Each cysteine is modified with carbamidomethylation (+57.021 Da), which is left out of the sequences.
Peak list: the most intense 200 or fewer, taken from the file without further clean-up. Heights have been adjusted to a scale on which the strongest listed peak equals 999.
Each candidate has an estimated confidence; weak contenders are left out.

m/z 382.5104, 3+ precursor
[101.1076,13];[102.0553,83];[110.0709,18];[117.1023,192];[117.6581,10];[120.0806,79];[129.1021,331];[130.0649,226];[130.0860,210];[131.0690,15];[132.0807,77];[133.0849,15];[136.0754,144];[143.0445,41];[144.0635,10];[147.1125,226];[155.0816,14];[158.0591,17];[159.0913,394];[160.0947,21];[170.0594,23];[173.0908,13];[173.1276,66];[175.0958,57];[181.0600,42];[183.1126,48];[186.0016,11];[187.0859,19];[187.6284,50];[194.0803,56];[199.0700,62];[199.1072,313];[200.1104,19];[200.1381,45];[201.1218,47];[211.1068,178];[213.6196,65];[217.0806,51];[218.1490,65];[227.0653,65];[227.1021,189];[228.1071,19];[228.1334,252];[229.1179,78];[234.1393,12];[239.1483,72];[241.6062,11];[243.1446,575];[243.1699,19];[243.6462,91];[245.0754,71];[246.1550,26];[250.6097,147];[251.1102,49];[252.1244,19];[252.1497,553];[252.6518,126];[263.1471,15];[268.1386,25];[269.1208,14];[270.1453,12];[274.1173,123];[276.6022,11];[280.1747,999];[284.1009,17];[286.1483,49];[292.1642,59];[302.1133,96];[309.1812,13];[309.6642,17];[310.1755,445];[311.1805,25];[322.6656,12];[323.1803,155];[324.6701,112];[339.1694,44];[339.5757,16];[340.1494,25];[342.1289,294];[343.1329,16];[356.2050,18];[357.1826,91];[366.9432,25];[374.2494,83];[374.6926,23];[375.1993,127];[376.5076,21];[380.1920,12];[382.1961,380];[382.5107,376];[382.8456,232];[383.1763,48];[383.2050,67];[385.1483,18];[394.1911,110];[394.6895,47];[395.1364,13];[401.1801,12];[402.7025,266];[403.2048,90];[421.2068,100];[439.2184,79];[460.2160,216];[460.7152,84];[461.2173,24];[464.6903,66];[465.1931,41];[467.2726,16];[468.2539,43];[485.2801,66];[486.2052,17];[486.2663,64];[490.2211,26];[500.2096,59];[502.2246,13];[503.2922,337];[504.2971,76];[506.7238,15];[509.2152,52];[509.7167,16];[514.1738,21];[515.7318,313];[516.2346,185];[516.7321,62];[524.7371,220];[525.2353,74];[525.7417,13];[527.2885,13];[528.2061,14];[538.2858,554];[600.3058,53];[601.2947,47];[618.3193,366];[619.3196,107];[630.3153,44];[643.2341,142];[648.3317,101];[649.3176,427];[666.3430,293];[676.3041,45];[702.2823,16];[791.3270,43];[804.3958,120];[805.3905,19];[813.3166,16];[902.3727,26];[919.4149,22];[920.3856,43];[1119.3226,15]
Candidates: {"PEDWDERAK": "99%"}
Formula: C49H72N14O18
Source protein: Calreticulin (CALR, P27797)
Location: 216-224
Residues the ladder does not order: none
Ion assignments: imm K = 101.11, imm E = 102.06, y1-H2O+ = 129.10, y1-NH3+ = 130.09, y1+ = 147.11, imm W = 159.09, imm W M+1 = 160.09, y3++ = 187.63, a2+ = 199.11, a2+ M+1 = 200.11, y2-H2O+ = 200.14, y2-NH3+ = 201.12, internal ED-CO = 217.08, y2+ = 218.15, internal ED-H2O = 227.07, b2+ = 227.10, b2+ M+1 = 228.11, y4-H2O++ = 243.14, y4-H2O++ M+1 = 243.65, internal ED = 245.08, y4++ = 252.15, y4++ M+1 = 252.65, internal ER-H2O = 268.14, internal DW-CO = 274.12, internal ER = 286.15, internal DW = 302.11, y5++ = 309.66, b3+ = 342.13, b3+ M+1 = 343.13, y3+ = 374.25, prec-H2O+++ = 376.51, prec+++ = 382.51, prec+++ M+1 = 382.85, prec+++ M+2 = 383.18, y6-NH3++ = 394.19, y6-NH3++ M+1 = 394.69, internal DER = 401.18, y6++ = 402.70, y6++ M+1 = 403.20, y7++ = 460.22, y7++ M+1 = 460.72, y7++ M+2 = 461.22, b7++ = 464.69, b7++ M+1 = 465.19, y4-H2O+ = 485.28, y4-NH3+ = 486.27, b8++ = 500.21, y4+ = 503.29, y4+ M+1 = 504.30, y8-H2O++ = 515.73, y8-H2O++ M+1 = 516.23, y8-H2O++ M+2 = 516.73, y8++ = 524.74, y8++ M+1 = 525.24, y8++ M+2 = 525.74, b4+ = 528.21, y5-H2O+ = 600.31, y5-NH3+ = 601.29, y5+ = 618.32, y5+ M+1 = 619.32, b5+ = 643.23, y6+ = 804.40

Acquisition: Source organism: Homo sapiens. Recorded for this sample: material: colorectal tissue, microdissected cells (FFPE); clinical group: normal mucosa. The digest was prepared with trypsin. Fragmentation method: HCD.